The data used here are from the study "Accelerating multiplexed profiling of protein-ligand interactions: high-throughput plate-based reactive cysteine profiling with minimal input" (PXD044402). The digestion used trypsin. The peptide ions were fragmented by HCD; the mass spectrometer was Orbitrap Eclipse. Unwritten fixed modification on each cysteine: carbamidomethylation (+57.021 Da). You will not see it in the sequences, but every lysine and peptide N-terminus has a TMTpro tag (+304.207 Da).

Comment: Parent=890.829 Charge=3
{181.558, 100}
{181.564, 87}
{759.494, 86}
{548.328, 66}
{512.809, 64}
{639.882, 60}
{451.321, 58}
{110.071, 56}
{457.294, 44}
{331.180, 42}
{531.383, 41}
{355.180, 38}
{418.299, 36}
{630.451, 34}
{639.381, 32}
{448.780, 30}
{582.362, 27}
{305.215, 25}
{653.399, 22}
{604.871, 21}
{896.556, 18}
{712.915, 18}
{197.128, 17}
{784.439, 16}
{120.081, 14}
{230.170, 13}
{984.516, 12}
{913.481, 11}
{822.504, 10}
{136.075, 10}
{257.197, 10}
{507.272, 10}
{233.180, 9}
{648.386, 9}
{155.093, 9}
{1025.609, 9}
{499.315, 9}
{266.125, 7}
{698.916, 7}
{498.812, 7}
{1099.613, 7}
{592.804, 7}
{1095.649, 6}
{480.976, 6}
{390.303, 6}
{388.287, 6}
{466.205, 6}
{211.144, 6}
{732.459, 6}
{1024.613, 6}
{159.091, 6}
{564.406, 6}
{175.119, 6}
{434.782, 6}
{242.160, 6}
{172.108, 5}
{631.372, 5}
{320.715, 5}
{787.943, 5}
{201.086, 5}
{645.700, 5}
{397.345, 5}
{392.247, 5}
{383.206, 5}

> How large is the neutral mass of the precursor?
Subtract 1.00728 from the m/z and multiply the result by 3: 2669.465 Da.

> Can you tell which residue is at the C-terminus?
Lysine (K)

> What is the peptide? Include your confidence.
LLVEHQAISFMLAEMAMK
Est. probability: 99%

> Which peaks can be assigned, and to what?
{"immonium H": 110.071, "immonium F": 120.081, "int. AE": 201.086, "int. HQ": 266.125, "cleaved tag": 305.215, "a1": 390.303, "b1": 418.299, "b5++": 448.780, "y1": 451.321, "int. EHQA": 466.205, "b6++": 512.809, "b2": 531.383, "b7++": 548.328, "y2": 582.362, "b8++": 604.871, "b3": 630.451, "b9-H2O++": 639.381, "b9++": 648.386, "y3": 653.399, "b10-H2O++": 712.915, "b4": 759.494, "y4": 784.439, "b5": 896.556, "y5": 913.481, "y6": 984.516, "b6": 1024.613, "b7": 1095.649}

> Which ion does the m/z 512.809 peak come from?
m/z 512.809 represents b6++, namely the first 6 residues (LLVEHQ), charge 2+.